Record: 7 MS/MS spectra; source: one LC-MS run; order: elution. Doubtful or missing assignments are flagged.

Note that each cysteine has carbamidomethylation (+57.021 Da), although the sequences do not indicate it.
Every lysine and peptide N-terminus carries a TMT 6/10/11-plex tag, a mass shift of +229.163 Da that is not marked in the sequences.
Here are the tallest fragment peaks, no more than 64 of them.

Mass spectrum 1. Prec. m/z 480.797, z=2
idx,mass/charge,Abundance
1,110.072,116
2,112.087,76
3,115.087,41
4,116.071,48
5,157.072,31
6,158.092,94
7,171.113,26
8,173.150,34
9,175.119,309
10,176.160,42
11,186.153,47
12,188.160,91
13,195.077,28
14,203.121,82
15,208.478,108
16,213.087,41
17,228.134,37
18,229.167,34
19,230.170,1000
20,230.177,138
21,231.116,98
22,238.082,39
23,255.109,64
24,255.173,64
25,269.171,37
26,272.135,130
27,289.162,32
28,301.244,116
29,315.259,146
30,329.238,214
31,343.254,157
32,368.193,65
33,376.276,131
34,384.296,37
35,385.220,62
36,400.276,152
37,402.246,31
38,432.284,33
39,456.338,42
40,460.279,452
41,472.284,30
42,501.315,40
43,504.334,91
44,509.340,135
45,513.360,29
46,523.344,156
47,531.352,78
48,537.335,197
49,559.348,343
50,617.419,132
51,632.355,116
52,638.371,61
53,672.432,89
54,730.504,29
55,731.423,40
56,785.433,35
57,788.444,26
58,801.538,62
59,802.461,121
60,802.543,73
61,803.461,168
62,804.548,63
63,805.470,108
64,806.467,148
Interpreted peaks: none made
Possible sequences: unknown

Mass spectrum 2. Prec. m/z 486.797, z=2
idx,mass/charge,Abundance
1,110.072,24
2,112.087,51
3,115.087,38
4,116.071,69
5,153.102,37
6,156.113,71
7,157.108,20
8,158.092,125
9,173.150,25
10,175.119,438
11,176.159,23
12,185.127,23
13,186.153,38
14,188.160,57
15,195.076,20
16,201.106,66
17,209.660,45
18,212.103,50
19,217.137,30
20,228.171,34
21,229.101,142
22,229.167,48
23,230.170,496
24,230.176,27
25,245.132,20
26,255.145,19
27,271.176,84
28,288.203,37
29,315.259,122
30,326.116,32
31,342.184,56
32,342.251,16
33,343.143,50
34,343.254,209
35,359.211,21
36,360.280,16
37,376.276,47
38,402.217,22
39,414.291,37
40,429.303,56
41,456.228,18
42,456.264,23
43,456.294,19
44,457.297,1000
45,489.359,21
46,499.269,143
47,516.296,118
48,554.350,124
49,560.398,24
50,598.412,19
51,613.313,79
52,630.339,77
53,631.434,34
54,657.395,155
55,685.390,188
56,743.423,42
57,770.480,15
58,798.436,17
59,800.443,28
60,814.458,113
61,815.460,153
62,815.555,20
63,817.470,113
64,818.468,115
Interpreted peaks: none made
Possible sequences: none found

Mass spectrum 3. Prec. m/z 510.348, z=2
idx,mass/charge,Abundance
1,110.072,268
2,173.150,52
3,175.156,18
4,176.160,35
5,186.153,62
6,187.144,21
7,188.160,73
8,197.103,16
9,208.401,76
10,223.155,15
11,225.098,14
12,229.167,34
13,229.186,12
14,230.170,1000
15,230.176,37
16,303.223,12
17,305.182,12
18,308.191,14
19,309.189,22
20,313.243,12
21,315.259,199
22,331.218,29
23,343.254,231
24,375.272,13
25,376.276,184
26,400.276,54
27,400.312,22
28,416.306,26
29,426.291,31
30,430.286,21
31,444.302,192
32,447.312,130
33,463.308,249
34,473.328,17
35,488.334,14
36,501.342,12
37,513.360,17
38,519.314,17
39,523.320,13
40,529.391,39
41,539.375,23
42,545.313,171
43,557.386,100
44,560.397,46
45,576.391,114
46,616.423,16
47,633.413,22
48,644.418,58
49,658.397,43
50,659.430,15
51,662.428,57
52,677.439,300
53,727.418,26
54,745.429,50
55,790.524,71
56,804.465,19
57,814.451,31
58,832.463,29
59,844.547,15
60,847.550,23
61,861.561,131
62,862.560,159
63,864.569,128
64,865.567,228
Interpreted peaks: none made
Possible sequences: unassigned

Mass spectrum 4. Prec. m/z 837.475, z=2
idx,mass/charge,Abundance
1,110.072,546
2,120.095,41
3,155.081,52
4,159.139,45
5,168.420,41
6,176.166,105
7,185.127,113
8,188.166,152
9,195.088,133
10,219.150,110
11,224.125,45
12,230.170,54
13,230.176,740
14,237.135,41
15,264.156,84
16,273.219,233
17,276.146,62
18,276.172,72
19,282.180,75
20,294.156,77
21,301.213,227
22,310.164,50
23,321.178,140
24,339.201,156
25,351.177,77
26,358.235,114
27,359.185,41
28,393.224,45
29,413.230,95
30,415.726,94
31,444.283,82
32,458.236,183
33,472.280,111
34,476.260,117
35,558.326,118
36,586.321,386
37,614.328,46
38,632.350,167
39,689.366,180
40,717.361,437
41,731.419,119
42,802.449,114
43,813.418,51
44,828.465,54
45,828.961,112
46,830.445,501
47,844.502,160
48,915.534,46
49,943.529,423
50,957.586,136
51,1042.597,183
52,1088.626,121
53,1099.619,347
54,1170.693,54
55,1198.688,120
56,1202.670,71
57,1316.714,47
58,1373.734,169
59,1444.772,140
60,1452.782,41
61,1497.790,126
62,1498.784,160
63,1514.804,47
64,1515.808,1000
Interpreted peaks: none made
Possible sequences: no peptide assigned

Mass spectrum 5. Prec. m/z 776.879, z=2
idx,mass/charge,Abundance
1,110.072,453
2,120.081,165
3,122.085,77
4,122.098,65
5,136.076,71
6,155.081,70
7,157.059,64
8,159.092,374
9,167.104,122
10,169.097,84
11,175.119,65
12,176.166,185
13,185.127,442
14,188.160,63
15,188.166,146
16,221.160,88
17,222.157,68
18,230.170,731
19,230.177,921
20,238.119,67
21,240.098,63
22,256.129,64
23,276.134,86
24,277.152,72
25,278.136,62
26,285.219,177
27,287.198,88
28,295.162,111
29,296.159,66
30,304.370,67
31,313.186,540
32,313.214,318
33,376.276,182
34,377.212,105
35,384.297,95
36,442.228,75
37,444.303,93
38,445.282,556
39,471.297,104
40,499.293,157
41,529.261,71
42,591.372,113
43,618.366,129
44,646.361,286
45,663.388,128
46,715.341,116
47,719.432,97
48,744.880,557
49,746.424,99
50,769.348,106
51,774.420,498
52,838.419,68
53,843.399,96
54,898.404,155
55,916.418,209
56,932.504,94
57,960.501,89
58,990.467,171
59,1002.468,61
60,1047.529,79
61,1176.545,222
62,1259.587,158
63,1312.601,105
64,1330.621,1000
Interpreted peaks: none made
Possible sequences: no confident match

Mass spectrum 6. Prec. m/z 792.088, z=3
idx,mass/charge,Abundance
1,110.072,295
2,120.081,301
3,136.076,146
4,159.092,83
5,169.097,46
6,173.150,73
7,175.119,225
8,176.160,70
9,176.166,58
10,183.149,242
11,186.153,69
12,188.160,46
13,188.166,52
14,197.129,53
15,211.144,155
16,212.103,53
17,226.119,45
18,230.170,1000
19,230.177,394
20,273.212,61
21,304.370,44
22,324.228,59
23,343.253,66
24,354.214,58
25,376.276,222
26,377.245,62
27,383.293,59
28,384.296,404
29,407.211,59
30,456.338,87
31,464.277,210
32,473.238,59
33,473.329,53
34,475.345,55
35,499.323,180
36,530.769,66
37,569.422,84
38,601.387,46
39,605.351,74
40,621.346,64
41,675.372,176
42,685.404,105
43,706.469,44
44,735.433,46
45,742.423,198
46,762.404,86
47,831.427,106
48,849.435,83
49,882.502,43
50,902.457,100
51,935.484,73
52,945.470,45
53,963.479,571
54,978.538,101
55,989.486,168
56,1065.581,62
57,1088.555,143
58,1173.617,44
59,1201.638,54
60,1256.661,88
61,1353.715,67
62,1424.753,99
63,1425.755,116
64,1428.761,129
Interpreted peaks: none made
Possible sequences: unidentified

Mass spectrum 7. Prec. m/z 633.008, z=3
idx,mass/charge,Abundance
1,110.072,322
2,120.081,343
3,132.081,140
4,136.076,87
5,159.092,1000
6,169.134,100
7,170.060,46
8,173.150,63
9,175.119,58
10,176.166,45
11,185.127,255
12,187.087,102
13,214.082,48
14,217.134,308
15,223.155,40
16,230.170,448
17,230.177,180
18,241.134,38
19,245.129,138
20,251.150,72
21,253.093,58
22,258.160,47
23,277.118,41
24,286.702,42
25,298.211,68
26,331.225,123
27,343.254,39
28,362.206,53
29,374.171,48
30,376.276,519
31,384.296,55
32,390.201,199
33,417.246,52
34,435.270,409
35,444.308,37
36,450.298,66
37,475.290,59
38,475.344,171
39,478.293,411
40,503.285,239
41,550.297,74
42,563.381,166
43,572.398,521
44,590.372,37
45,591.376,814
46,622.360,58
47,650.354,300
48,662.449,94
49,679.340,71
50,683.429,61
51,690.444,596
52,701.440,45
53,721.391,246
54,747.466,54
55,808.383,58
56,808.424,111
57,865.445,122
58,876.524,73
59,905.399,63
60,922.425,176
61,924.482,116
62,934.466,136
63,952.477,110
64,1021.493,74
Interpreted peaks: none made
Possible sequences: no confident match

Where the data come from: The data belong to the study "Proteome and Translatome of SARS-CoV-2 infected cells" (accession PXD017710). Derived from Homo sapiens. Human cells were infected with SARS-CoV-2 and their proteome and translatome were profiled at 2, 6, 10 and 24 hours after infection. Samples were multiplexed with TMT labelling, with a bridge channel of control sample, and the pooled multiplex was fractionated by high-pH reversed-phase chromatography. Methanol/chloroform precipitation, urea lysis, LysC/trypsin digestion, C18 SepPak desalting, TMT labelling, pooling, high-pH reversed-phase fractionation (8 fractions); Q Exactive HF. Recorded for this sample: run type: fraction series; material: cells; fraction: 7. Proteins were subjected to digestion with trypsin. Acquisition: HCD on Q Exactive HF.